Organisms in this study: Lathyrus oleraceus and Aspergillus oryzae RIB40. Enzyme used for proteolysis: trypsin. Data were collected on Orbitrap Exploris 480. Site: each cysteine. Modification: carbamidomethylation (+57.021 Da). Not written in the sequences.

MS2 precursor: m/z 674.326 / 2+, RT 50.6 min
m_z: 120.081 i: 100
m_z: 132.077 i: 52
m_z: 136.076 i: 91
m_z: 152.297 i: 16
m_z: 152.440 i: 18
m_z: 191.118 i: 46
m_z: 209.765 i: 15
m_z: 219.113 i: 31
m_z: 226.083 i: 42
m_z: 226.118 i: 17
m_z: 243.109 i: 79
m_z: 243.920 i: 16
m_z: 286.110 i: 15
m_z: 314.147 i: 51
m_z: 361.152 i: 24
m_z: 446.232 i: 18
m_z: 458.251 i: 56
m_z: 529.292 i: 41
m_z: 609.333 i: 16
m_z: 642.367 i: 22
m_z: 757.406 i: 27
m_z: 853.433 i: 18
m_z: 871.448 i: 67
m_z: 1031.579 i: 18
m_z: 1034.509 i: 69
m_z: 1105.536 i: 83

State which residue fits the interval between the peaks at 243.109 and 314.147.
The gap equals 71.038 and corresponds to alanine (A), which has a residue mass of 71.037.

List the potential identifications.
NQAYNDIAPWR
ID confidence: 99%

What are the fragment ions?
458.251 = y(3) | 529.292 = y(4) | 642.367 = y(5) | 757.406 = y(6) | 871.448 = y(7) | 1034.509 = y(8) | 1105.536 = y(9) | 243.109 = b(2) | 314.147 = b(3) | 853.433 = y(7)-H2O | 226.083 = b(2)-NH3 | 136.076 = Imm-Y

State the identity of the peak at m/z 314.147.
Peak at m/z 314.147, assigned b(3): the first 3 residues (NQA), charge 1+.

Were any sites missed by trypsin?
No missed sites.